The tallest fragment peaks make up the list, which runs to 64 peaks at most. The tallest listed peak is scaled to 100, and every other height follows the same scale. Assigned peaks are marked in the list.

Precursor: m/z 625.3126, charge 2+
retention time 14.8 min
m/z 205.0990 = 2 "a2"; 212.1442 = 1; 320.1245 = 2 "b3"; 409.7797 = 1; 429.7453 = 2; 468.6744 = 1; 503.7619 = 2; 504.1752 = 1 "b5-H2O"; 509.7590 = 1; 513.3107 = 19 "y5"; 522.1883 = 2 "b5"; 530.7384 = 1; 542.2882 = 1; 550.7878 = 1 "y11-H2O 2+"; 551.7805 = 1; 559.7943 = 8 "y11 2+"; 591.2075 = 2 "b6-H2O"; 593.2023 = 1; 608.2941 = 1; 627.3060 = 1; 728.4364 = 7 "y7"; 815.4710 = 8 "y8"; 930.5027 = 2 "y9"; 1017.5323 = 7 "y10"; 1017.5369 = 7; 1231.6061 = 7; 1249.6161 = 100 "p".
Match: MTSDSSKPLAGR (prob. 99%)
Molecular formula: C50H88N16O19S | Theoretical neutral mass: 1248.6132 Da | Precursor error: -2.1 ppm | Explained intensity: 85% | Bonds covered: 6 of 11 | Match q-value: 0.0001 | Protein: Short chain dehydrogenase (CCNA_01728, A0A0H3C836) | Location: 1-12 | Taxon: Caulobacter vibrioides

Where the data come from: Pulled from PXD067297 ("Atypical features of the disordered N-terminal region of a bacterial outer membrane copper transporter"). The sample analysed here came from Caulobacter vibrioides NA1000. Proteins were digested with trypsin. Measurements were performed with timsTOF Pro as the instrument.